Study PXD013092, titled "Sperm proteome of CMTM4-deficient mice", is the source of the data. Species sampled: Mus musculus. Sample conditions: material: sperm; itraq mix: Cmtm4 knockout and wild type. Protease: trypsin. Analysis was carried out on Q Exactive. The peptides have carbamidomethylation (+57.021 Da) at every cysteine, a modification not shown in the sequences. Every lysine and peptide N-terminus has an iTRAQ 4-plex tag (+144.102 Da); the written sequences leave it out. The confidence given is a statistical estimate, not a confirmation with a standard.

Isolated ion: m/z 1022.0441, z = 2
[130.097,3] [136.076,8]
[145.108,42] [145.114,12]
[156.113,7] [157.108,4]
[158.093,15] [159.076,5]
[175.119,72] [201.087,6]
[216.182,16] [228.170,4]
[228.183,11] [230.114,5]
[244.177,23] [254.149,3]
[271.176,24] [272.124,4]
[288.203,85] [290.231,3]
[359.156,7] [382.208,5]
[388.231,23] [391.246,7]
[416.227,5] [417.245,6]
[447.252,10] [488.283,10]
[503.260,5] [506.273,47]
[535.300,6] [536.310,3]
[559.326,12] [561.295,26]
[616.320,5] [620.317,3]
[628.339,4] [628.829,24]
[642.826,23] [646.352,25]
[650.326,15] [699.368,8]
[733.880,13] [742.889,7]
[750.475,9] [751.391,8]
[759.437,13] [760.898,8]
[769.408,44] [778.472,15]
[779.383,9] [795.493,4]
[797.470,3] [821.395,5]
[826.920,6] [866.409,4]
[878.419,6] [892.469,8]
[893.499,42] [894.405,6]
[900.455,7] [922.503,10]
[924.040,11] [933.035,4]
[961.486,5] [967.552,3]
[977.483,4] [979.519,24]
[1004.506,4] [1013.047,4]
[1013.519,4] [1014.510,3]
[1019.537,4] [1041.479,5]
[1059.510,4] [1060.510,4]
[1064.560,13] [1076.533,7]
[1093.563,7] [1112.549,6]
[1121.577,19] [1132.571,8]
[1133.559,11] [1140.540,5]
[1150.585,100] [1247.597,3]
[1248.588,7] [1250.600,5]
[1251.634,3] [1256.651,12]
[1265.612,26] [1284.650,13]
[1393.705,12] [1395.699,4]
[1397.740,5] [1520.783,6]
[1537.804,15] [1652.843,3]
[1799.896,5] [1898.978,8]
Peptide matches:
1. VFDKDGNGYISAAELR | high
Mods: only the fixed ones; Calculated monoisotopic mass: 2042.0676 Da; Backbone bonds with an ion: 15 of 15; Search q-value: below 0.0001; Order not fixed by the main ion series: none
What each peak is: immonium Y 136.076 | intact tag 145.108 | y1-H2O+ 157.108 | y1-NH3+ 158.093 | internal-SA 159.076 | y1+ 175.119 | internal-AE 201.087 | a1+ 216.182 | internal-SAA 230.114 | b1+ 244.177 | y2-NH3+ 271.176 | internal-AAE 272.124 | y2+ 288.203 | internal-SAAE 359.156 | internal-DK 388.231 | b2+ 391.246 | y3+ 417.245 | y4+ 488.283 | internal-DKD 503.260 | b3+ 506.273 | internal-FDK 535.300 | b8++ 561.295 | y6-H2O+ 628.339 | b9++ 642.826 | y6+ 646.352 | internal-FDKD 650.326 | b10++ 699.368 | b11-H2O++ 733.880 | b11++ 742.889 | a4+ 750.475 | y7+ 759.437 | y13-NH3++ 760.898 | y13++ 769.408 | b4+ 778.472 | y14++ 826.920 | b5+ 893.499 | y15++ 900.455 | y8+ 922.503 | y9+ 979.519 | precursor-NH3++ 1013.519 | b7+ 1064.560 | y10-NH3+ 1076.533 | y10+ 1093.563 | b8+ 1121.577 | y11-H2O+ 1132.571 | y11-NH3+ 1133.559 | y11+ 1150.585 | y12-H2O+ 1247.597 | y12-NH3+ 1248.588 | a9+ 1256.651 | y12+ 1265.612 | b9+ 1284.650 | b10+ 1397.740 | y13-NH3+ 1520.783 | y13+ 1537.804 | y14+ 1652.843 | y15+ 1799.896